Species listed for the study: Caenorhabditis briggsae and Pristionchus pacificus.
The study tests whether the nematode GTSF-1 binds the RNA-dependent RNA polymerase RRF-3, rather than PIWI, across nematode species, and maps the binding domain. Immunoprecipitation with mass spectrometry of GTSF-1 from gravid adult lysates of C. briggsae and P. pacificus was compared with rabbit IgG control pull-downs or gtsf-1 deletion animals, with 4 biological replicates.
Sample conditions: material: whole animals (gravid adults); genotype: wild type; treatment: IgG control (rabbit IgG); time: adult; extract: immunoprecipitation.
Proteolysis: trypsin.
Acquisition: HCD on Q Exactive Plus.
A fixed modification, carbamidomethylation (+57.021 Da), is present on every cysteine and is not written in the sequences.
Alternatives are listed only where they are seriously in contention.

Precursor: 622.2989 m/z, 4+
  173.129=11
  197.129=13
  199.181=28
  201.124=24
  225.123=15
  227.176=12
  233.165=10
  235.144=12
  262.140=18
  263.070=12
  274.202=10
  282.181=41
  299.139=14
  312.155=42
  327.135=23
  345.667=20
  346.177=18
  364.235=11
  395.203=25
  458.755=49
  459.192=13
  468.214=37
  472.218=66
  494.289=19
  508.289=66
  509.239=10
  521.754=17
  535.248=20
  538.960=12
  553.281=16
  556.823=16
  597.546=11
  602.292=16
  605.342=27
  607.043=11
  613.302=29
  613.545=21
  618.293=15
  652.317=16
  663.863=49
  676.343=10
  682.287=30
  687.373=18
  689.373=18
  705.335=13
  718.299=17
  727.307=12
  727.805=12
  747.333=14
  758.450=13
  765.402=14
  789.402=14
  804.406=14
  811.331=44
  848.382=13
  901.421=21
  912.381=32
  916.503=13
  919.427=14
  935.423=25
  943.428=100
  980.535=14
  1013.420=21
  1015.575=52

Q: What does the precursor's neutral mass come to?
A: Taking the proton mass 1.00728 off the m/z and then multiplying by 4 gives 2485.166 Da.

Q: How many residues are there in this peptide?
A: Residues: 21.

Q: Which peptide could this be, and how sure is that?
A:
* LLHSTHINVPVDM(+15.99)TTEM(+15.99)SWDK, secure, 99%

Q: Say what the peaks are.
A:
262.140: y2
535.248: y4
682.287: y5
811.331: y6
912.381: y7
1013.420: y8
227.176: b2
364.235: b3
689.373: b6
916.503: b8
458.755: b8++
1015.575: b9
508.289: b9++
663.863: b12++
618.293: y5-CH4SO
747.333: y6-CH4SO
848.382: y7-CH4SO
727.307: y12-H2O++
199.181: a2
312.155: PVD internal
459.192: PVDM(+15.99) internal
727.805: y12-H2O++ 13C

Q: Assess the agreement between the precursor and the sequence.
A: Referenced to the computed m/z of 622.2977, the error is +1.9 ppm.

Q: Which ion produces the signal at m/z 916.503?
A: Ion b8 is the peak at m/z 916.503: the first 8 residues (LLHSTHIN), charge 1+.

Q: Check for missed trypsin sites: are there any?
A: No missed cleavages.

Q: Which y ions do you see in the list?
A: y2, y4, y5, y6, y7 and y8.